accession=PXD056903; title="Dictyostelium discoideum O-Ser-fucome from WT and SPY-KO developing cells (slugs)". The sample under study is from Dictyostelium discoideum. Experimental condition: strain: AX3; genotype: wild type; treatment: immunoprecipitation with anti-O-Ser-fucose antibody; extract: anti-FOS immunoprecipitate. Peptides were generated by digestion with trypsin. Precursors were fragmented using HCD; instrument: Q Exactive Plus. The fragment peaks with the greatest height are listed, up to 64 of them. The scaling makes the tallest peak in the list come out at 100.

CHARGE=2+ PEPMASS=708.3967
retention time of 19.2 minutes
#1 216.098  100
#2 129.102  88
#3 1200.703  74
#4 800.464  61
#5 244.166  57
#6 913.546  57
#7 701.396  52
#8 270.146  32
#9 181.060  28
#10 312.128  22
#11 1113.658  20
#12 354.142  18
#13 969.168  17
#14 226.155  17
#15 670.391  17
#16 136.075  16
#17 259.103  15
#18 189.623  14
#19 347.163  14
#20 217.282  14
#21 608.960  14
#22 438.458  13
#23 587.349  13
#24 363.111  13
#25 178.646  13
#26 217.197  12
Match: SQSSLLVNGSAKPK, 99%
Modified residues: none
Formula: C60H106N18O21
Calculated mass: 1414.7780 Da
Error: +0.6 ppm
Bond coverage: 7 of 13
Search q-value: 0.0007
From protein: Uncharacterized protein (DDB_G0272502, Q8T268)
Residues: 124-137
Observed mass: 1414.779 Da
Residues the ladder does not order: S1-Q2, S4-L5, G9-K12, P13-K14
Assigned peaks: 216.10 b2 | 129.10 y1-H2O | 1200.70 y12 | 800.46 y8 | 244.17 y2 | 913.55 y9 | 701.40 y7 | 1113.66 y11 | 226.16 y2-H2O | 259.10 int(NGS) | 587.35 y6